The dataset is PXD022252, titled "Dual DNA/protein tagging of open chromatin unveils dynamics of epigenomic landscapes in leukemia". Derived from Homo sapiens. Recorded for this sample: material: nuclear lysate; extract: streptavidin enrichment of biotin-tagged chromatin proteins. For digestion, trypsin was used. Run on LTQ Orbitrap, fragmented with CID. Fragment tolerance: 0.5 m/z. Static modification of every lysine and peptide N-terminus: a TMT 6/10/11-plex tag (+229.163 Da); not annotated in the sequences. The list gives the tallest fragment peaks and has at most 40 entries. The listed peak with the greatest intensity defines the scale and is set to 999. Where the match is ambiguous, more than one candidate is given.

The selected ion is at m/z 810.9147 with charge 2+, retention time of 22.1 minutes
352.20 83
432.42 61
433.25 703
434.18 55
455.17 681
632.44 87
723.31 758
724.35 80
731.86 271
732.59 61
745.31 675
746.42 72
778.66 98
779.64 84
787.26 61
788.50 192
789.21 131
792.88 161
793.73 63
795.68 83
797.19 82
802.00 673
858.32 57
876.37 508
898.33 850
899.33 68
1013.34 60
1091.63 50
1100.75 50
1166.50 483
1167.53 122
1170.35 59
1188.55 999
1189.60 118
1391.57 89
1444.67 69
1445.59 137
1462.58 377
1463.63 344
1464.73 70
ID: GSFSDTGLGDGK and a sodium ion in place of a proton (+21.982 Da), position not fixed by the fragments (40%)
Assignments: 433.25 [y2], 434.18 [y2 isotope], 723.31 [b5], 724.35 [b5 isotope], 797.19 [y6], 802.00 [parent-H2O 2+], 898.33 [y7], 899.33 [y7 isotope], 1013.34 [y8], 1170.35 [b10-H2O], 1188.55 [b10], 1189.60 [b10 isotope]